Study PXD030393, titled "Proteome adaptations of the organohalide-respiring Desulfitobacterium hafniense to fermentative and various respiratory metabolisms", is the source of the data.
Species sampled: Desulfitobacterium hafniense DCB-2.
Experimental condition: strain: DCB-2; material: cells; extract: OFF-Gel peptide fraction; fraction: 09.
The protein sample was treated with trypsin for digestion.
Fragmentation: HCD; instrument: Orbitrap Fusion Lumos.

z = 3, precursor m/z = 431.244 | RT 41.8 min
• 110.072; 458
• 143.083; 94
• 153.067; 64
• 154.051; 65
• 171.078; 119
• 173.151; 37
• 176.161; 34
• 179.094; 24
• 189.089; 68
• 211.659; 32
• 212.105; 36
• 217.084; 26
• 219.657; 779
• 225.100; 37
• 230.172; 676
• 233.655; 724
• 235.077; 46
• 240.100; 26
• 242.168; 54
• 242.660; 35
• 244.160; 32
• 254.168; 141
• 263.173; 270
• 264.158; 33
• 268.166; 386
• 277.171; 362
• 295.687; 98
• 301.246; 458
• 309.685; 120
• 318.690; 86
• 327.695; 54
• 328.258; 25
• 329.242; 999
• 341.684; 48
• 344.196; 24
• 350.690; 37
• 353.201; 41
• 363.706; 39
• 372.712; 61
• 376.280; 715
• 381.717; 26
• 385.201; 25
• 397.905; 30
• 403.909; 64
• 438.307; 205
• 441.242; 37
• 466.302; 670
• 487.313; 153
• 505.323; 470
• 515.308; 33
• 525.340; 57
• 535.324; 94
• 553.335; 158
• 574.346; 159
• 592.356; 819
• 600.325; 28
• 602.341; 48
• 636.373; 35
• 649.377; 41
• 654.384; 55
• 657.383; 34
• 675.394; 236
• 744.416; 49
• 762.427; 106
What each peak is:
m/z 110.07: imm(H)
m/z 189.09: internal SE-CO
m/z 217.08: internal SE
m/z 225.10: internal HS
m/z 230.17: cleaved tag
m/z 233.66: b2++
m/z 235.08: internal SM(+15.99)
m/z 244.16: y2-H2O++
m/z 268.17: b3-H2O++
m/z 277.17: b3++
m/z 301.25: a1+
m/z 329.24: b1+
m/z 341.68: b4-H2O++
m/z 350.69: b4++
m/z 376.28: y1+
m/z 385.20: b5-H2O++
m/z 438.31: a2+
m/z 466.30: b2+
m/z 487.31: y2-H2O+
m/z 505.32: y2+
m/z 525.34: a3+
m/z 535.32: b3-H2O+
m/z 553.34: b3+
m/z 574.35: y3-H2O+
m/z 592.36: y3+
m/z 636.37: b4-CH4SO+
m/z 675.39: y4-CH4SO+
m/z 762.43: y5-CH4SO+
Call: (+229.16)-VHSM(+15.99)SEK(+229.16) (99%)
Chemical formula: C49[13C]8H96N12[15N]2O17S; Share of listed intensity explained: 74%; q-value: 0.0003; Protein match: Electron-transferring-flavoprotein dehydrogenase (Dhaf_2774, B8FX79); Location: 241-247; Precursor neutral mass: 1290.710 Da; Termini: one end was not made by the enzyme